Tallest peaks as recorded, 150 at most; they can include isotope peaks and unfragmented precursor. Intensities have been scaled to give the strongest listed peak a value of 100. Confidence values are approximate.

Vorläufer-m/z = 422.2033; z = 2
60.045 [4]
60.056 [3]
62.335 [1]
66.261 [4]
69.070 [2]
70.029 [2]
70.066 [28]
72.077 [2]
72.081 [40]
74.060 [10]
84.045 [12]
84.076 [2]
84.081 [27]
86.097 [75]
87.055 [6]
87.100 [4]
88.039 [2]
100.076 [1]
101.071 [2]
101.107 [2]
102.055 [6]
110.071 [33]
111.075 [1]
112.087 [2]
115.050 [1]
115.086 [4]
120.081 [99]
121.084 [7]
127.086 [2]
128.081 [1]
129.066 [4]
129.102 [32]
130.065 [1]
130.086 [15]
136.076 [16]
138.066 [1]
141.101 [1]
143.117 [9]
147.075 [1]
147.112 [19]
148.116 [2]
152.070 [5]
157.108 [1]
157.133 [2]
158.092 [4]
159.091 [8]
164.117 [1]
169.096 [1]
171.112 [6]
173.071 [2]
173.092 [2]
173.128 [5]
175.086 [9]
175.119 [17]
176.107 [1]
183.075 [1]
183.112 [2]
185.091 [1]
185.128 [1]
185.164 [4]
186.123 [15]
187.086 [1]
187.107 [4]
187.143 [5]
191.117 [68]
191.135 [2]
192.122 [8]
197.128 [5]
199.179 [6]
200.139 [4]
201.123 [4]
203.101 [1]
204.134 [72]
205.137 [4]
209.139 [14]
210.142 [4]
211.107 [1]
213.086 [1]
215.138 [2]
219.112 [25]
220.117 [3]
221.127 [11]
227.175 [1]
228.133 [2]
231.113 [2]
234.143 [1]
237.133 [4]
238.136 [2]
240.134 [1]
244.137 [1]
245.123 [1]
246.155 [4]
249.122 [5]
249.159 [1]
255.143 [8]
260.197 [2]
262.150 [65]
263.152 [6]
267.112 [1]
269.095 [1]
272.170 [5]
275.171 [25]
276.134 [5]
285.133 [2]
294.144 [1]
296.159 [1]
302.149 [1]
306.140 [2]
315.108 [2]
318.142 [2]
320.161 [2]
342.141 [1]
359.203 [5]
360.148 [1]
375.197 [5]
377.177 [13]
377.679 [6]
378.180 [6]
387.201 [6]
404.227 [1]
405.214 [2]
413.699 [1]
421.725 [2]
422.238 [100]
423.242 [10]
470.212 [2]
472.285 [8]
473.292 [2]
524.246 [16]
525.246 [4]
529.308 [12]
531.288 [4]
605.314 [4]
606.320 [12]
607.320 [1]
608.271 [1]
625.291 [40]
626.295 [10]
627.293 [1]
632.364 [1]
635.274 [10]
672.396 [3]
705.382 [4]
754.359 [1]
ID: AFTFDSR
Certainty: 99%
Theoretical neutral mass: 842.3923 Da | Error: -0.3 ppm | Matched intensity: 33% | From protein: UPF0357 protein YCL012C (YCL012C, Q8J0M4) | Species: Saccharomyces cerevisiae | Stretches of unproven order: A1-F2
Marked peaks: 60.05 [S immonium], 74.06 [T immonium], 88.04 [D immonium], 112.09 [R-NH3 immonium], 120.08 [F immonium], 121.08 [F immonium isotope], 157.11 [y1-H2O], 158.09 [y1-NH3], 175.12 [y1], 191.12 [a2], 192.12 [a2 isotope], 219.11 [b2], 220.12 [b2 isotope], 244.14 [y2-H2O], 245.12 [y2-NH3], 262.15 [y2], 263.15 [y2 isotope], 302.15 [b3-H2O], 320.16 [b3], 360.15 [y3-NH3], 377.18 [y3], 378.18 [y3 isotope], 524.25 [y4], 525.25 [y4 isotope], 608.27 [y5-NH3], 625.29 [y5], 626.30 [y5 isotope], 627.29 [y5 2nd isotope]

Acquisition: Taxonomy: Saccharomyces cerevisiae. Sample details: material: whole cell lysate, affinity pulldown eluate; medium: YPD; time: mid-exponential phase. Protein cleavage by trypsin. The instrument used was Q Exactive.